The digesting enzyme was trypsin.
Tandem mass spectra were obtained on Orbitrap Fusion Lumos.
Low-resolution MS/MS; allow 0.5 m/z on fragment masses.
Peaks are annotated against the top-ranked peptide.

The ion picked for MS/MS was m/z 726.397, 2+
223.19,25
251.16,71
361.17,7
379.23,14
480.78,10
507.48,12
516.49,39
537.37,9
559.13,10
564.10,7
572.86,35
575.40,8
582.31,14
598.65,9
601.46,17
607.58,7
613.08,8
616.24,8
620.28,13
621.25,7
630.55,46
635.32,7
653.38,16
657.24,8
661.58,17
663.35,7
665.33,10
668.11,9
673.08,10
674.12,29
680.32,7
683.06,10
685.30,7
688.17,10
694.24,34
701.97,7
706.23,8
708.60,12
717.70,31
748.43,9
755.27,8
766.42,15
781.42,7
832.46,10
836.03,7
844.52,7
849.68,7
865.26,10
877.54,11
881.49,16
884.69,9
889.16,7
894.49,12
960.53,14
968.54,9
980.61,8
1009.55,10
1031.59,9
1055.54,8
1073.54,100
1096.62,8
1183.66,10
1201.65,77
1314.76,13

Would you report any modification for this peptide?
Negative.

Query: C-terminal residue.
S = serine.

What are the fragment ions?
1073.54: y10, 1201.65: y11, 251.16: b2, 630.55: b11++, 516.49: b9++, 572.86: b10++, 717.70: precursor-H2O++, 223.19: a2, 601.46: y11++, 960.53: b8, 379.23: b3, 1314.76: y12, 620.28: y6, 877.54: y8, 832.46: b7, 1183.66: y11-H2O, 537.37: y10++, 1031.59: b9, 748.43: y7, 1055.54: y10-H2O, 575.40: b5, 361.17: b3-H2O

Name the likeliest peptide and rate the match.
  HLKPVEQKAIDSS [99%]

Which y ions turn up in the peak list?
y6, y7, y8, y10, y11 and y12.

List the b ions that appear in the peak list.
b2, b3, b5, b7, b8, b9, b10 and b11.

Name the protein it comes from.
Large ribosomal subunit protein uL30m (MRPL30, A0A6J0UMI7), residues 169 to 181.